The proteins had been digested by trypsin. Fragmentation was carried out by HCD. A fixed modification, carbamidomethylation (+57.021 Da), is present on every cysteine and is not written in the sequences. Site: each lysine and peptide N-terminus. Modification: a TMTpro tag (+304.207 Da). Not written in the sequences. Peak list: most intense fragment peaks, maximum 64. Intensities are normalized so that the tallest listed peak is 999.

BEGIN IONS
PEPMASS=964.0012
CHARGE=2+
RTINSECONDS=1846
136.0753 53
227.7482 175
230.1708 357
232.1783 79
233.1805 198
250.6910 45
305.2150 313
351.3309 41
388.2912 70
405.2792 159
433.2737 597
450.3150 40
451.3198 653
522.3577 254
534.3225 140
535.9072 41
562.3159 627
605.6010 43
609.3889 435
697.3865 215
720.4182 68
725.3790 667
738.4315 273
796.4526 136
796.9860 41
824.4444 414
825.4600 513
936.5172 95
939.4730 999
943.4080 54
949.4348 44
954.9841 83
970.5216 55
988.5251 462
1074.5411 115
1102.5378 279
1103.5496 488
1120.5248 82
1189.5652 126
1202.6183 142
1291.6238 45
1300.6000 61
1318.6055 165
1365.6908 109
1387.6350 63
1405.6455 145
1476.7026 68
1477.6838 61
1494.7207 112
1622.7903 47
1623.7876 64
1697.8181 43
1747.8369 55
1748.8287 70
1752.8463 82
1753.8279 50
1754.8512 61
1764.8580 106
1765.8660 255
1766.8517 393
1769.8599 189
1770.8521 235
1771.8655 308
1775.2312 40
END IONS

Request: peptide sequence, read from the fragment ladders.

The precursor m/z of 964.0012 at charge 2+ translates to a neutral mass of 1925.988 Da.

y ladder (C-terminus first), start = water + proton (19.018):
y1 451.3198: +432.3020 = K(+304.21)
y2 522.3577: +71.0379 = A
y3 609.3889: +87.0312 = S
y4 738.4315: +129.0426 = E
y5 825.4600: +87.0285 = S
y6 988.5251: +163.0651 = Y
y7 1103.5496: +115.0245 = D
y8 1202.6183: +99.0687 = V
y9 1365.6908: +163.0725 = Y
y10 1494.7207: +129.0299 = E
Going from the last y ion to the whole peptide (MH+): 432.27 = Q with the terminal +304.21

We read the b series from the N-terminus, starting from a proton (1.007):
b1 433.2737: +432.2664 = Q with the terminal +304.21
b2 562.3159: +129.0422 = E
b3 725.3790: +163.0631 = Y
b4 824.4444: +99.0654 = V
b5 939.4730: +115.0286 = D
b6 1102.5378: +163.0648 = Y
b7 1189.5652: +87.0274 = S
b8 1318.6055: +129.0403 = E
b9 1405.6455: +87.0400 = S
End of the b ladder to MH+ - H2O: 503.34 = tentatively A + K(+304.21), order unknown

The match is the peptide QEYVDYSESAK. Its calculated mass is 1925.987 Da.

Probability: 0.99
Ion assignments:
imm. Y: 136.0753
whole tag: 305.2150
a1: 405.2792
b1: 433.2737
y1: 451.3198
y2: 522.3577
a2: 534.3225
b2: 562.3159
y3: 609.3889
a3: 697.3865
y4-H2O: 720.4182
b3: 725.3790
y4: 738.4315
a4: 796.4526
b4: 824.4444
y5: 825.4600
b5: 939.4730
parent-H2O++: 954.9841
y6-H2O: 970.5216
y6: 988.5251
a6: 1074.5411
b6: 1102.5378
y7: 1103.5496
b7: 1189.5652
y8: 1202.6183
b8-H2O: 1300.6000
b8: 1318.6055
y9: 1365.6908
b9-H2O: 1387.6350
b9: 1405.6455
y10: 1494.7207